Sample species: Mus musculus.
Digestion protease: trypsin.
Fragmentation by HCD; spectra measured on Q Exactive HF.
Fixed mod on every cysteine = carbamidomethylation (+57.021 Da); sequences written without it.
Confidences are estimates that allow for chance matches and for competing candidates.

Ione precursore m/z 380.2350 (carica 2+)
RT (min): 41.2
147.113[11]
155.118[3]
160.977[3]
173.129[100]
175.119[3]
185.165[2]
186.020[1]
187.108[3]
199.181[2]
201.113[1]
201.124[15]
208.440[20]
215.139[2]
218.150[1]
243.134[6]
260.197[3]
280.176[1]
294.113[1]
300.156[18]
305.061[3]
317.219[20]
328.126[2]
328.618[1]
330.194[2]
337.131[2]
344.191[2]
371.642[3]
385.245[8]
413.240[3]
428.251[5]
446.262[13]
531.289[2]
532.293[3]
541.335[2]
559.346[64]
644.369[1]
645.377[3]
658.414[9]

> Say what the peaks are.
- 147.113: y1 +K
- 260.197: y2 +L
- 317.219: y3 +G
- 446.262: y4 +E
- 559.346: y5 +I
- 280.176: y5++
- 658.414: y6 +V
- 201.124: b2 +TV
- 428.251: y4-H2O
- 541.335: y5-H2O
- 173.129: a2
- 215.139: int. IE-CO
- 243.134: int. IE
- 300.156: int. IEG
- 413.240: int. IEGL

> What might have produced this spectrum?
TVIEGLK
Match confidence: very strong, 99%

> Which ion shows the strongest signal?
The signal at m/z 173.129 corresponds to a2, namely the first 2 residues (TV), charge 1+, minus CO.

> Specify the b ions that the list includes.
b2.

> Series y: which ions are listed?
y1, y2, y3, y4, y5 and y6.

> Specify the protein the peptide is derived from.
Complement component C8 alpha chain (C8a, Q8K182), residues 531 to 537.